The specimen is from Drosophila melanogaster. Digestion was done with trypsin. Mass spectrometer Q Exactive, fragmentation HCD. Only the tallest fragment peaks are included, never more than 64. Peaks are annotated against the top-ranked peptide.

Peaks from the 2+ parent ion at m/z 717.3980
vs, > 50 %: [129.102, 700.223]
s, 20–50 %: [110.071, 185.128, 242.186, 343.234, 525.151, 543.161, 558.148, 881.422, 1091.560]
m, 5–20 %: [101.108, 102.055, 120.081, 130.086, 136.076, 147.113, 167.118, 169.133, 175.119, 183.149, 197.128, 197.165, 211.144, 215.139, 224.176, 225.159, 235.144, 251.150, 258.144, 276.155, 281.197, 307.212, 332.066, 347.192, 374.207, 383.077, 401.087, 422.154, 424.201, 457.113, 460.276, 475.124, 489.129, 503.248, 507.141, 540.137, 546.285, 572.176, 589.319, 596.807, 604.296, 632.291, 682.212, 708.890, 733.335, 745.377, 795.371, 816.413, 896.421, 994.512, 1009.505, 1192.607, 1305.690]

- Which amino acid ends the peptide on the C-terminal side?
  Lysine (K)

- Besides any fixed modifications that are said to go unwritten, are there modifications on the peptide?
  Modified: yes (deamidation on Q11).

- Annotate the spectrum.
  147.113 (y1 +K), 276.155 (y2 +Q[Deamidated]), 347.192 (y3 +A), 460.276 (y4 +L), 589.319 (y5 +E), 881.422 (y7 +YE), 994.512 (y8 +I), 1091.560 (y9 +P), 546.285 (y9++), 1192.607 (y10 +T), 596.807 (y10++), 1305.690 (y11 +L), 242.186 (b2 +KL), 343.234 (b3 +T), 129.102 (y1-H2O), 130.086 (y1-NH3), 258.144 (y2-H2O), 224.176 (b2-H2O), 225.159 (b2-NH3), 101.108 (a1), 708.890 (prec-NH3++), 374.207 (internal-PIY), 422.154 (internal-YEE), 503.248 (internal-PIYE), 632.291 (internal-PIYEE), 745.377 (internal-PIYEEL), 102.055 (Imm-E), 136.076 (Imm-Y)

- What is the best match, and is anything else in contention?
  1) KLTPIYEELAQ[Deamidated]K (99%)

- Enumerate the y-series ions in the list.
  y1, y2, y3, y4, y5, y7, y8, y9, y10 and y11.

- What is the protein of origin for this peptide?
  Protein disulfide-isomerase (Q9TWZ1), residues 399 to 410.